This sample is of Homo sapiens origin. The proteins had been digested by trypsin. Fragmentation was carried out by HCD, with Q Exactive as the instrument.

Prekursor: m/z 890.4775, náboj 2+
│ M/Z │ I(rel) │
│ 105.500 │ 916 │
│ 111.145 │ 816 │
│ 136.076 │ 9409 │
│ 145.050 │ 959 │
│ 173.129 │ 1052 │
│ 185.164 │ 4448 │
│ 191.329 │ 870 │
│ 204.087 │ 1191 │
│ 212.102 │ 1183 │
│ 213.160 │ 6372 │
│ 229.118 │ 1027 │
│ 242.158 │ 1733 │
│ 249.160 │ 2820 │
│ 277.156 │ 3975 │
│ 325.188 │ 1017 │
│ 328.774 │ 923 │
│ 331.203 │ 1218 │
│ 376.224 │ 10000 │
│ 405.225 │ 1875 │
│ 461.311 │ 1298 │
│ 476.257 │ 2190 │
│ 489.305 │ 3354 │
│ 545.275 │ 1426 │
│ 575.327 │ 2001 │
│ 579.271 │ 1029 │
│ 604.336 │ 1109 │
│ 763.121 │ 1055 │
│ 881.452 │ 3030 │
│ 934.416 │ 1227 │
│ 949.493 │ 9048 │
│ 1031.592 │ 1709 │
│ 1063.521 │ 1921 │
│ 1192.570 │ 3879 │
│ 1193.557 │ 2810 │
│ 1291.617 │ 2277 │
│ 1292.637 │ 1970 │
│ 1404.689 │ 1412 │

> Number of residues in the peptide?
A total of 16 residues.

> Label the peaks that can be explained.
242.16: y(2) +SK(+8), 405.23: y(3) +Y, 476.26: y(4) +A, 575.33: y(5) +V, 949.49: y(9), 1063.52: y(10) +N, 1192.57: y(11) +E, 1291.62: y(12) +V, 213.16: b(2) +LV, 376.22: b(3) +Y, 489.31: b(4) +L, 185.16: a(2), 461.31: a(4), 881.45: precursor-H2O++, 212.10: internal-NP, 229.12: internal-VE, 249.16: internal-YL-CO, 277.16: internal-YL, 136.08: Y immonium

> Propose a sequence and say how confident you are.
LVYLVENPGGYVAYSK(+8)
Reliability: 99%

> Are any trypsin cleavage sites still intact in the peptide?
No missed cleavages.